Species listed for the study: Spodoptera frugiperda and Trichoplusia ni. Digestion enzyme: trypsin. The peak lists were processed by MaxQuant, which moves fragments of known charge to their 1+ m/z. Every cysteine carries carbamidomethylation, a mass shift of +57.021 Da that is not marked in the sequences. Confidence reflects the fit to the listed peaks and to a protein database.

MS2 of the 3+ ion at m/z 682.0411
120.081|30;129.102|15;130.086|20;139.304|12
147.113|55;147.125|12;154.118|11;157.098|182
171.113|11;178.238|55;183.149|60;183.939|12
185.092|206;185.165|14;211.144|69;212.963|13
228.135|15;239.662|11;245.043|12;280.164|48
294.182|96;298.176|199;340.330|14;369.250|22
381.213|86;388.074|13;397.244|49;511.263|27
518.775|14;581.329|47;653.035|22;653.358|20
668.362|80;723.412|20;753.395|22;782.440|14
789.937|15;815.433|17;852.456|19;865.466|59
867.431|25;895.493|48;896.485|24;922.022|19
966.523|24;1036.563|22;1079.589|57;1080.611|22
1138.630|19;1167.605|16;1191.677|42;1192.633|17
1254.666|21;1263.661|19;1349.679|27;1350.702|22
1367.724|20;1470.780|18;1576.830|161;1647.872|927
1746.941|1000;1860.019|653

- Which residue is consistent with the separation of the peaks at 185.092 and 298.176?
  gap=113.084; residue=leucine or isoleucine (L/I); residue mass=113.084

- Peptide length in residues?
  19 residues.

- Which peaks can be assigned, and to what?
  y1 +K 147.113, y2 +F 294.182, y3 +S 381.213, y5 +SL 581.329, y6 +S 668.362, y8 +NL 895.493, y13(2+) 753.395, y14 +A 1576.830, y15 +A 1647.872, y16 +V 1746.941, y17 +L 1860.019, y18(3+) +P 653.035, b2 +SP 185.092, b3 +L 298.176, b4 +V 397.244, b10(2+) 518.775, b12 +LN 1263.661, y1-18 129.102, y1-17 130.086, y15-18(2+) 815.433, y16-17(2+) 865.466, b3-18 280.164, a2 157.098, a4 369.250, internal-VA 171.113, internal-PL-28 183.149, internal-PL 211.144, internal-LN 228.135, immonium F 120.081

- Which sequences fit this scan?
  SPLVAARPDELNLSSLSFK, 99%